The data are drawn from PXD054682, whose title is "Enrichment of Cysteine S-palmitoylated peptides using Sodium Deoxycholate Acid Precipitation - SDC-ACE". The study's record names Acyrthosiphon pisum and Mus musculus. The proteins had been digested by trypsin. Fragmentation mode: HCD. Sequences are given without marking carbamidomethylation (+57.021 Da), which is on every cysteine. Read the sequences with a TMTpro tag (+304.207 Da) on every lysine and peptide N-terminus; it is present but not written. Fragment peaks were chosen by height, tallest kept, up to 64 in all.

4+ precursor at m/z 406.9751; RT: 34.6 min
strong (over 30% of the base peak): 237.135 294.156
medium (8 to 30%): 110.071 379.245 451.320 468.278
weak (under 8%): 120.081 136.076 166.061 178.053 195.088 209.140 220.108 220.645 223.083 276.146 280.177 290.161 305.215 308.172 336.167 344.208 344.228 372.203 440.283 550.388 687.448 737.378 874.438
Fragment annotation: {"y(1) +K": 451.320, "y(2) +V": 550.388, "y(3) +H": 687.448, "y(3)(2+)": 344.228, "b(1) +Y": 468.278, "b(4)-CH4SO": 737.378, "b(5)-CH4SO": 874.438, "a(1)": 440.283, "imm(H)": 110.071, "imm(Y)": 136.076, "intact tag": 305.215}
ID: YM(+15.99)EGHHVK
Match confidence: 0.99
Not ruled out: none found
Mods: oxidation on M2 | Molecular formula: C60[13C]14H115N15[15N]4O19S | Precursor mass error: +1.5 ppm | Explained intensity: 22% | Cleavages seen: 4 of 7 | Protein's organism: Mus musculus | Order taken from the database: M2-H5